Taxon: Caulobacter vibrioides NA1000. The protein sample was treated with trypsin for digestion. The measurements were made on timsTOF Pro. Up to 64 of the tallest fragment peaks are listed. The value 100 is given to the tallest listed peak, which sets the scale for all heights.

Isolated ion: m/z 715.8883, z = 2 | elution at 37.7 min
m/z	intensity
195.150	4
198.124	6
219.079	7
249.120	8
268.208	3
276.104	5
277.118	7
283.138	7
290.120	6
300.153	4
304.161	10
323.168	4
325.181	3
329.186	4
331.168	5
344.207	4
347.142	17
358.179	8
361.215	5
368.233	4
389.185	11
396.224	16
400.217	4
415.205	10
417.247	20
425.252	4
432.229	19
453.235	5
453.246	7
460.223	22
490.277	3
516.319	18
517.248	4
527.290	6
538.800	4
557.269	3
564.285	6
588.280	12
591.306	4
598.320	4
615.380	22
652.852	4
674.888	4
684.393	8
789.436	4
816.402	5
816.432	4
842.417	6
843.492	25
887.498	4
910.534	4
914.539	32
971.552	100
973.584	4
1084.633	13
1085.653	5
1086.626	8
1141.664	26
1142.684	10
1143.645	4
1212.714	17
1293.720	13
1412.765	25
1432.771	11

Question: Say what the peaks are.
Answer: y2 304.161, y3 417.247, y4 516.319, y5 615.380, y7 843.492, y8 914.539, y9 971.552, y10 1084.633, y11 1141.664, y12 1212.714, b2 219.079, b3 290.120, b4 347.142, b5 460.223, b6 517.248, b7 588.280, b9 816.402, y3-NH3 400.217, b4-CH4SO 283.138, b5-CH4SO 396.224, b6-CH4SO 453.246, a5 432.229

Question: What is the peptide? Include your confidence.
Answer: M(+15.99)AAGLGAEVVVLER [0.99]

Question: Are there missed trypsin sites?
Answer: The peptide contains none.

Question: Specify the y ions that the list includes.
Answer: y2, y3, y4, y5, y7, y8, y9, y10, y11 and y12.

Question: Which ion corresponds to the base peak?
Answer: The m/z 971.552 peak is y9, meaning the last 9 residues (GAEVVVLER), charge 1+.

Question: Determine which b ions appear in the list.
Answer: b2, b3, b4, b5, b6, b7 and b9.